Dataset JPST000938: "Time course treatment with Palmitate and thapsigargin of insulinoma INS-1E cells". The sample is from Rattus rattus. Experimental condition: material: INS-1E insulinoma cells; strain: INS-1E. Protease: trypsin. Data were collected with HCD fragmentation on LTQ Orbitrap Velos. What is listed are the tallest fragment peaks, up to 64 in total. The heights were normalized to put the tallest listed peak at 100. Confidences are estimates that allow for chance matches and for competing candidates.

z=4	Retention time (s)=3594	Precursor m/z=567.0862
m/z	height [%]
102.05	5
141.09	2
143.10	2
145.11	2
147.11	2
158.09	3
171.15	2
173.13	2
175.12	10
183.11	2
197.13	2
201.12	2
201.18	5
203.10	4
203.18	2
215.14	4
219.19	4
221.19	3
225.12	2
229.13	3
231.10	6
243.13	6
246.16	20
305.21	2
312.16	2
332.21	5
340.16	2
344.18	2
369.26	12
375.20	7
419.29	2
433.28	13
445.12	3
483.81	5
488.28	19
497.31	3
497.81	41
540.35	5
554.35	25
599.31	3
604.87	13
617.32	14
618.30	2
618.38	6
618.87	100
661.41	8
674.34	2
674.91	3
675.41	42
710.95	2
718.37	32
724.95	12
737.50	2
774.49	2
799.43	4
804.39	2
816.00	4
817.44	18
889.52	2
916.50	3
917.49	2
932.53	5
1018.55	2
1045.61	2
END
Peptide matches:
1) [iTRAQ8plex]-K[iTRAQ8plex]QELELVVTELEAR [0.99]
PTMs: an iTRAQ 8-plex tag on the N-terminus and an iTRAQ 8-plex tag on K1
Molecular formula: C86[13C]14H173N25[15N]2O31
Calculated mass: 2264.3201 Da
Error: -2.0 ppm
Explained intensity: 81%
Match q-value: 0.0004
Measured neutral mass: 2264.316 Da
Peak labels: {"y1+": 175.12, "y2+": 246.16, "y3+": 375.20, "y4+": 488.28, "y5+": 617.32, "y6+": 718.37, "y7+": 817.44, "y8+": 916.50, "b1+": 737.50, "b1++": 369.26, "b2++": 433.28, "b3++": 497.81, "b4++": 554.35, "b5++": 618.87, "b6++": 675.41, "b7++": 724.95, "b8++": 774.49, "b10++": 889.52, "y1-NH3+": 158.09, "y2-NH3+": 229.13, "y5-H2O+": 599.31, "y7-H2O+": 799.43, "b9-H2O++": 816.00, "internal VT-CO": 173.13, "internal VT-H2O": 183.11, "internal VT": 201.12, "internal TE-CO": 203.10, "internal EL-CO": 215.14, "internal EL-H2O": 225.12, "internal TE": 231.10, "internal EL": 243.13, "internal TEL": 344.18, "Imm-E": 102.05, "cleaved tag": 305.21, "y8+ iso1": 917.49}